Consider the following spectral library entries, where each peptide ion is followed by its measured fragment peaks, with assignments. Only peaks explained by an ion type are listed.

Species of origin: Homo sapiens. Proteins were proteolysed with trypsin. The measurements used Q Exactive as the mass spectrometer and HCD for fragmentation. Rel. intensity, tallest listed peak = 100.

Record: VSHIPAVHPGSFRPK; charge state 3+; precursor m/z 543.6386
- 129.102 | 13 = y1-H2O
- 130.086 | 7 = y1-NH3
- 147.113 | 11 = y1
- 155.081 | 5 = internal PG
- 159.112 | 6 = a2
- 169.097 | 17 = b2-H2O
- 209.140 | 6 = internal VH-CO
- 223.155 | 29 = internal HI-CO
- 225.098 | 25 = internal SH
- 235.118 | 6 = internal HP
- 237.133 | 7 = internal VH
- 244.165 | 5 = y2
- 251.150 | 18 = internal HI
- 268.165 | 10 = internal PAV
- 306.155 | 24 = b3-H2O
- 324.166 | 51 = b3
- 338.181 | 13 = internal SHI
- 394.724 | 14 = y7++
- 405.223 | 17 = internal PAVH
- 409.256 | 7 = a4
- 437.251 | 12 = b4
- 454.249 | 7 = y8-H2O++
- 463.253 | 5 = y8++
- 596.834 | 19 = y11++
- 605.342 | 6 = b6
- 634.368 | 9 = y5
- 691.390 | 29 = y6
- 704.410 | 5 = b7
- 771.412 | 11 = y7-NH3
- 788.442 | 100 = y7
- 925.504 | 9 = y8
- 1192.666 | 10 = y11
Probability correct: 0.99

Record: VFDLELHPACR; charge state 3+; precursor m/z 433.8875
- 102.055 | 5 = immonium E
- 110.072 | 43 = immonium H
- 112.087 | 4 = immonium R-NH3
- 120.081 | 100 = immonium F
- 158.092 | 4 = y1-NH3
- 169.097 | 4 = internal PA
- 175.119 | 24 = y1
- 201.123 | 35 = internal DL-CO
- 215.139 | 6 = internal LE-CO
- 219.149 | 29 = a2
- 223.155 | 4 = internal LH-CO
- 229.118 | 17 = internal DL
- 235.107 | 4 = internal FD-CO
- 243.134 | 8 = internal LE
- 251.150 | 7 = internal LH
- 263.102 | 11 = internal FD
- 278.127 | 3 = y2
- 292.142 | 9 = y5++
- 349.164 | 3 = y3
- 358.160 | 10 = internal DLE
- 380.191 | 3 = internal ELH
- 413.207 | 3 = y7++
- 429.191 | 8 = y4-NH3
- 446.217 | 74 = y4
- 469.748 | 4 = y8++
- 505.230 | 3 = internal FDLE
- 583.278 | 30 = y5
- 696.362 | 17 = y6
- 825.404 | 13 = y7
- 938.485 | 3 = y8
Probability correct: 0.99

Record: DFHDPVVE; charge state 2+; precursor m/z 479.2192
- 70.066 | 36 = immonium P
- 72.082 | 100 = immonium V
- 84.045 | 17 = immonium E-H2O
- 88.040 | 2 = a1
- 102.055 | 15 = immonium E
- 110.072 | 29 = immonium H
- 120.081 | 17 = immonium F
- 130.050 | 20 = y1-H2O
- 148.060 | 58 = y1
- 169.133 | 3 = internal PV-CO
- 197.128 | 3 = internal PV
- 235.108 | 3 = a2
- 247.128 | 17 = y2
- 253.093 | 22 = internal HD
- 285.134 | 5 = internal FH
- 382.150 | 8 = b3-H2O
- 400.160 | 19 = b3
- 449.213 | 3 = internal HDPV
- 497.172 | 3 = b4-H2O
- 515.187 | 29 = b4
- 612.244 | 9 = b5
- 683.317 | 3 = a6
- 711.312 | 7 = b6
Probability correct: 0.95